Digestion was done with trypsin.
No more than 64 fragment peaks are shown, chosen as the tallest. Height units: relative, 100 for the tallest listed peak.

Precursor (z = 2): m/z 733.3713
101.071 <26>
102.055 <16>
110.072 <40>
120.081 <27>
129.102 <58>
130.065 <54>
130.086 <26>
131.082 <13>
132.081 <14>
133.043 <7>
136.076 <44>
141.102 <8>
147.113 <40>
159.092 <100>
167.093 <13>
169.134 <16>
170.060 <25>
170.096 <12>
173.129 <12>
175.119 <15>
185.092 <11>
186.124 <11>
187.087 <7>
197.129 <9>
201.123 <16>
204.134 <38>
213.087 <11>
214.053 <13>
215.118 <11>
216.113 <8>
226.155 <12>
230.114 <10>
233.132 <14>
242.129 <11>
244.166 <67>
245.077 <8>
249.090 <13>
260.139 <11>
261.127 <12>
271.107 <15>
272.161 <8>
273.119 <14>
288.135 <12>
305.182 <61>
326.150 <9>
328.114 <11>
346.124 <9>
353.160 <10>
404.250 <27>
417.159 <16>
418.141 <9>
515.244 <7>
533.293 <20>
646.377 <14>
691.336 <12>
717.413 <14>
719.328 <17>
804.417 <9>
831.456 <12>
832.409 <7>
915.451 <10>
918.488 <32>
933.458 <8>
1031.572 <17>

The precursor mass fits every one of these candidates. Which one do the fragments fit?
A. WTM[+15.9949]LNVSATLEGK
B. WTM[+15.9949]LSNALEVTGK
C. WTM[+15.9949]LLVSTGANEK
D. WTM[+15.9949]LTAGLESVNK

Answer: B
How many b and y ions does each candidate match? 5 for A, 12 for B, 4 for C and 4 for D.

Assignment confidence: 99%
Interpreted peaks:
- y1, 147.113
- y2, 204.134
- y3, 305.182
- y4, 404.250
- y5, 533.293
- y6, 646.377
- y7, 717.413
- y8, 831.456
- y9, 918.488
- y10, 1031.572
- b2, 288.135
- b8, 933.458
- y1-H2O, 129.102
- y1-NH3, 130.086
- y2-H2O, 186.124
- b3-H2O, 417.159
- a2, 260.139
- int. SNA, 273.119
- imm E, 102.055
- imm W, 159.092